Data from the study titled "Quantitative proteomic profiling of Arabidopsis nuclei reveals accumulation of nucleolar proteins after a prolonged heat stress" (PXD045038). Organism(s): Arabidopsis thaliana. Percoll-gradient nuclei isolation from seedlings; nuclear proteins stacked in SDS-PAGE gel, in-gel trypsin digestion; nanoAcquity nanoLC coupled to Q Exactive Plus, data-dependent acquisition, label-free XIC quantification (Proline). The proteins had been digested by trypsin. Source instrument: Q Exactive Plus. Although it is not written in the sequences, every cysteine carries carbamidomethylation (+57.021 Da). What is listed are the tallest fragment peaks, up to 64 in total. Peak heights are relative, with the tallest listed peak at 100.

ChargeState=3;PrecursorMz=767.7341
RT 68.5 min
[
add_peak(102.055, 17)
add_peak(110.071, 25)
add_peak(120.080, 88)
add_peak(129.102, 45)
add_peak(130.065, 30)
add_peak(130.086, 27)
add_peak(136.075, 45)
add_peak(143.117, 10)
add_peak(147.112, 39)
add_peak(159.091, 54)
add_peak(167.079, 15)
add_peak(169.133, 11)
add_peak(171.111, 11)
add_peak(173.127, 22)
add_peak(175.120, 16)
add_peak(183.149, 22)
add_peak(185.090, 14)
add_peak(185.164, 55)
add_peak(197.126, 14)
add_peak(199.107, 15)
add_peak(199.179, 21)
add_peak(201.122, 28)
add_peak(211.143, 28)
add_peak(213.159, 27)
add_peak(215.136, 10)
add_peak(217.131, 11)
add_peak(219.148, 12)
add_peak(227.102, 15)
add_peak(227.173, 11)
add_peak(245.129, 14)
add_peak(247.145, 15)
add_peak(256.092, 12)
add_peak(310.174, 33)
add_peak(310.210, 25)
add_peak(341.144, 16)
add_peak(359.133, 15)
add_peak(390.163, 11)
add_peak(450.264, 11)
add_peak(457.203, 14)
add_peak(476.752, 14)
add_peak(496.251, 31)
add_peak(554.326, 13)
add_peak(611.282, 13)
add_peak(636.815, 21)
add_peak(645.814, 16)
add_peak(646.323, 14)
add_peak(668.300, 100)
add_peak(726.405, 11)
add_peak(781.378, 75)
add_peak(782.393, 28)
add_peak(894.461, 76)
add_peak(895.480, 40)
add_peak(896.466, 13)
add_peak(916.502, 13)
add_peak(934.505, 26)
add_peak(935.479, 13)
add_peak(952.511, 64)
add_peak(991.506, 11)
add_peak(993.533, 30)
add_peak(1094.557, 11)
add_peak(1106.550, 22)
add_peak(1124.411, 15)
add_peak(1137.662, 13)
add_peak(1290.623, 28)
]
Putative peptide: IPVPFPDPAGDTTVLIGDWYK - 0.99
PTMs: none | Error: +3.3 ppm | Matched intensity: 70% | Observed mass: 2300.180 Da
Identified fragments: y5 668.30, immonium F 120.08, y7 894.46, y6 781.38, internal VL-CO 185.16, immonium W 159.09, immonium Y 136.08, y1-H2O 129.10, y1 147.11, y2 310.17, y3 496.25, y8 993.53, b13-H2O 1290.62, b2 211.14, internal TV 201.12, internal VL 213.16, y1-NH3 130.09, b9 934.51, b3 310.21, internal TV-CO 173.13, b11 1106.55, a2 183.15, internal LI-CO 199.18, internal DPAG 341.14, internal GDW 359.13, internal PFPD 457.20, internal PV 197.13, internal PF 245.13, b9-H2O 916.50, b5 554.33, y4 611.28, internal PF-CO 217.13, b10 991.51, internal PV-CO 169.13, internal IG 171.11, internal LI 227.17, y20²⁺ 1094.56, internal IG-CO 143.12